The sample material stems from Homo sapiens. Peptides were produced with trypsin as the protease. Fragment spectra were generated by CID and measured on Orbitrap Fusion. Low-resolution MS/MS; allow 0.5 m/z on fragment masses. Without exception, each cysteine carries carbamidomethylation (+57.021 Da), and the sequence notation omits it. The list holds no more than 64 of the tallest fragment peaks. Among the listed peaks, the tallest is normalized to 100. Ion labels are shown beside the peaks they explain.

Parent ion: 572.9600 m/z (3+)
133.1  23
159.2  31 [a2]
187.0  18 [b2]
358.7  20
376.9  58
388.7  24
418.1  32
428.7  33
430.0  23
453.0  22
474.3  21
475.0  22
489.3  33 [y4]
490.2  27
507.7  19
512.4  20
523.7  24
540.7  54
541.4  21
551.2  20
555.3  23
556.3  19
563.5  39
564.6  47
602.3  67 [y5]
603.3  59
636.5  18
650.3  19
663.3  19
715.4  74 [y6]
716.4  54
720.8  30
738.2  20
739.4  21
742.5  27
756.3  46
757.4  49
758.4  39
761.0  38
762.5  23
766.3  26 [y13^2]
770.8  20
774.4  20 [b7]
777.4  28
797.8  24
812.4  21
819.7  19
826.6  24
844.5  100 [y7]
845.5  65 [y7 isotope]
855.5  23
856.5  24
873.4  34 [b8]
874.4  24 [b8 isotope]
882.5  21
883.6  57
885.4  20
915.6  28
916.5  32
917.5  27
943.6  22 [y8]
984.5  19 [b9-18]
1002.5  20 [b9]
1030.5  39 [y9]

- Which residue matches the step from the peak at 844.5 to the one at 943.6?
  The gap comes to 99.1. The residue that fits is valine (V), residue mass 99.1.

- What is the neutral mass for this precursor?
  First m/z − 1.00728, then × 3: 1715.858 Da.

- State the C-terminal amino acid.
  K, lysine.

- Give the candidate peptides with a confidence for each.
  SVENQESVEIINDLK - confident

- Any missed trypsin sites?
  No site was missed.

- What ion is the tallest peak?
  It is y7 at m/z 844.5: the last 7 residues (EIINDLK), charge 1+.

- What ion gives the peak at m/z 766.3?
  The peak at m/z 766.3 comes from y13^2, that is, the last 13 residues (ENQESVEIINDLK), charge 2+.

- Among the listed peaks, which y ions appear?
  y4, y5, y6, y7, y8, y9 and y13.